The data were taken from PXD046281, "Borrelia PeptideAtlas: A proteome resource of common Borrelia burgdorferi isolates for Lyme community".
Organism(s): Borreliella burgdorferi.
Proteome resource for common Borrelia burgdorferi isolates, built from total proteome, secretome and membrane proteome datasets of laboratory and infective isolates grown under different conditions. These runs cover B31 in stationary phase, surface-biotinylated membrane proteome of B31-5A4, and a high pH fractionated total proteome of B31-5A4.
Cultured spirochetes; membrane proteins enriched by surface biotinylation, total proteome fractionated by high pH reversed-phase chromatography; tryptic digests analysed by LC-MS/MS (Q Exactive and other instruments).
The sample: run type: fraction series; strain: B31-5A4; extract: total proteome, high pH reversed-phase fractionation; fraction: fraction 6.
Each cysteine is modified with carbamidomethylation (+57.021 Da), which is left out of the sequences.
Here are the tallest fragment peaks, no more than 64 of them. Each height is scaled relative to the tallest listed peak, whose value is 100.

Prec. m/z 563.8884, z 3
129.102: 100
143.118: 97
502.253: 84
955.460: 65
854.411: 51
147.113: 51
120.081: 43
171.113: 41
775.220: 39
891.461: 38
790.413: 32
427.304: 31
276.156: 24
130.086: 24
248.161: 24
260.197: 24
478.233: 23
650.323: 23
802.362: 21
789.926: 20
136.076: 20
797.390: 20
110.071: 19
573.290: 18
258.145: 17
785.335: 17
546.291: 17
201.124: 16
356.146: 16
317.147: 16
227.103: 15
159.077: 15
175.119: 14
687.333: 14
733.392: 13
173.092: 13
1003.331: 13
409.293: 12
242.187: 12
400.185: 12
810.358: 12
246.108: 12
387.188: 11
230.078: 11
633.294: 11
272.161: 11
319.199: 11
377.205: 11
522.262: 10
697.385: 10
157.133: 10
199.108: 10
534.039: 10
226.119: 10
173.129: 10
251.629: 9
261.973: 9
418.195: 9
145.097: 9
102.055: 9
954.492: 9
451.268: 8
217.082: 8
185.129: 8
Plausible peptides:
1) KN(deam)KNSNN(deam)LS(ph)S(ph)T(ph)IK	less likely
2) KNKN(deam)SNN(deam)LS(ph)S(ph)T(ph)IK	less likely
3) KNKNSN(deam)N(deam)LS(ph)S(ph)T(ph)IK	less likely
4) KN(deam)KNSN(deam)NLS(ph)S(ph)T(ph)IK	less likely
Precursor neutral mass: 1688.643 Da
Assignments for the leading candidate: 129.10 = y1-H2O+ | 130.09 = y1-NH3+ | 147.11 = y1+ | 226.12 = b2-H2O+ | 227.10 = b2-NH3+ | 242.19 = y2-H2O+ | 260.20 = y2+ | 573.29 = b5+ | 687.33 = b6+ | 775.22 = y5+ | 785.34 = b7-NH3+ | 802.36 = b7+ | 1003.33 = y7+